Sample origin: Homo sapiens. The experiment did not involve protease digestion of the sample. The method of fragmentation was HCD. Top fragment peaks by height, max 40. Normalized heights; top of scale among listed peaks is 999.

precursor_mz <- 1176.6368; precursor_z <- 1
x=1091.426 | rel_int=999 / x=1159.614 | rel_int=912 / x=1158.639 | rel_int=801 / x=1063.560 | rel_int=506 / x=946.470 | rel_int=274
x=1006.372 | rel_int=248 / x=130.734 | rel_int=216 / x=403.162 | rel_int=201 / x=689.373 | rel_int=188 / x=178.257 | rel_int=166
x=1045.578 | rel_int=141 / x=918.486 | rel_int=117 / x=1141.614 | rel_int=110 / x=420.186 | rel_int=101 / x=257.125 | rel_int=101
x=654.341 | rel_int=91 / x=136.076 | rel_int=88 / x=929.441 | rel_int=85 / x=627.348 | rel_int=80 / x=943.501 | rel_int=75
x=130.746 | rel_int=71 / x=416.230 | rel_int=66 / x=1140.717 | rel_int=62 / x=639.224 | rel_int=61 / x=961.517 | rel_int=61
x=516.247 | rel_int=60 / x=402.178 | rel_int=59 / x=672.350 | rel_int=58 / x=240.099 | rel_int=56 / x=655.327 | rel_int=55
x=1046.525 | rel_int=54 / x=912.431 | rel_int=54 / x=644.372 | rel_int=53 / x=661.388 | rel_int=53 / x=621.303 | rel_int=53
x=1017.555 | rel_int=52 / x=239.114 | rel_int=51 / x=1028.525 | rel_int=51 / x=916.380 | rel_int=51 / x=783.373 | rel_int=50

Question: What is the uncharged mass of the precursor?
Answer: 1175.630 Da [(m/z − 1.00728) × 1].

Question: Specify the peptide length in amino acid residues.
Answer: The peptide is 9 residues long.

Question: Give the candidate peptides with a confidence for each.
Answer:
#1 QQYLRQEVL - 0.99

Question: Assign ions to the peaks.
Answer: 644.372 -> y5, 257.125 -> b2, 420.186 -> b3, 689.373 -> b5, 946.470 -> b7, 627.348 -> y5-NH3, 516.247 -> b4-NH3, 672.350 -> b5-NH3, 929.441 -> b7-NH3, 1028.525 -> b8-NH3, 1158.639 -> parent-H2O, 1159.614 -> parent-NH3, 136.076 -> immonium Y

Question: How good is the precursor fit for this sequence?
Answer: The m/z calculates to 1176.6371, so the error is -0.3 ppm.

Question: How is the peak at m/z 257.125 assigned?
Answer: The m/z 257.125 peak is b2, meaning the first 2 residues (QQ), charge 1+.

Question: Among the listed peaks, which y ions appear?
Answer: y5.

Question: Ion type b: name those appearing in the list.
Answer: b2, b3, b5 and b7.